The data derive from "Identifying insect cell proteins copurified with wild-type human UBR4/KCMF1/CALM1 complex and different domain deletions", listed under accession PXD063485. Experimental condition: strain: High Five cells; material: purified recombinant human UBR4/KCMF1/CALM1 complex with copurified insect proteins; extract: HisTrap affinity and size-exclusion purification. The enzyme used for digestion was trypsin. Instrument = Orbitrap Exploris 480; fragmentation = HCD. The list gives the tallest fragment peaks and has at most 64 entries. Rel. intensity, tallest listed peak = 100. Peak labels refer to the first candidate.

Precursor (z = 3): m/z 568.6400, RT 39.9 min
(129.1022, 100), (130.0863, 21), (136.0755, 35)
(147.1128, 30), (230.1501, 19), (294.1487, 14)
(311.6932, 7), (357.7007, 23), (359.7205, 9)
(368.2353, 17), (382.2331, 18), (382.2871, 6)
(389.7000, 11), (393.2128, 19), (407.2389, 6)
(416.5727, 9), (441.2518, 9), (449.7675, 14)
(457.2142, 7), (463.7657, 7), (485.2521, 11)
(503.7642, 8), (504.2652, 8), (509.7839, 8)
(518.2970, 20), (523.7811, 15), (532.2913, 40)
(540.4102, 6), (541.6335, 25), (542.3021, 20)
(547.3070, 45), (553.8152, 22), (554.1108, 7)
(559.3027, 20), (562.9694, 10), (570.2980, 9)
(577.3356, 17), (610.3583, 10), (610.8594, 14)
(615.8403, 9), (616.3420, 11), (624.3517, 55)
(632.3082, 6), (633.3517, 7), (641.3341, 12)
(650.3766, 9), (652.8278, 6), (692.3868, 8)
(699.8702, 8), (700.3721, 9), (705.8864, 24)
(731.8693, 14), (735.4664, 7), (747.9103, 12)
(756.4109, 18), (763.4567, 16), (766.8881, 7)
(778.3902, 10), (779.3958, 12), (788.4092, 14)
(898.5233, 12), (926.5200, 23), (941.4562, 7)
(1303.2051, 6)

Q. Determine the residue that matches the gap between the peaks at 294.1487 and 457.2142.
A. With a residue mass of 163.0633, tyrosine (Y) matches the gap of 163.0655.

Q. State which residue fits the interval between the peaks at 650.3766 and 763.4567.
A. The difference is 113.0801, which corresponds to leucine or isoleucine (L/I), residue mass 113.0841.

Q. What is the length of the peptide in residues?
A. 13 residues in total.

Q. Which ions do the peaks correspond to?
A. 147.11 [y1]; 294.15 [y2]; 457.21 [y3]; 570.30 [y4]; 641.33 [y5]; 778.39 [y6]; 389.70 [y6(2+)]; 941.46 [y7]; 731.87 [y11(2+)]; 788.41 [y12(2+)]; 650.38 [b5]; 763.46 [b6]; 382.23 [b6(2+)]; 926.52 [b7]; 463.77 [b7(2+)]; 532.29 [b8(2+)]; 624.35 [b10(2+)]; 705.89 [b11(2+)]; 779.40 [b12(2+)]; 129.10 [y1-H2O]; 130.09 [y1-NH3]; 230.15 [y2-CH4SO]; 393.21 [y3-CH4SO]; 577.34 [y5-CH4SO]; 357.70 [y6-CH4SO(2+)]; 699.87 [y11-CH4SO(2+)]; 756.41 [y12-CH4SO(2+)]; 633.35 [b5-NH3]; 523.78 [b8-NH3(2+)]; 559.30 [b9-NH3(2+)]; 615.84 [b10-NH3(2+)]; 735.47 [a6]; 898.52 [a7]; 547.31 [parent-CH4SO(3+)]; 562.97 [parent-NH3(3+)]; 485.25 [internal LYHA]; 136.08 [immonium Y]; 616.34 [b10-NH3(2+) 13C]; 700.37 [y11-CH4SO(2+) 13C]

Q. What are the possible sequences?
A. KIDRHLYHALYM(+15.99)K
Chance of being right: 99%

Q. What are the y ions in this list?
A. y1, y2, y3, y4, y5, y6, y7, y11 and y12.

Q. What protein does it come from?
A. Ribosomal protein L19 (LOC113496638, A0A7E5VTX2), residues 114 to 126.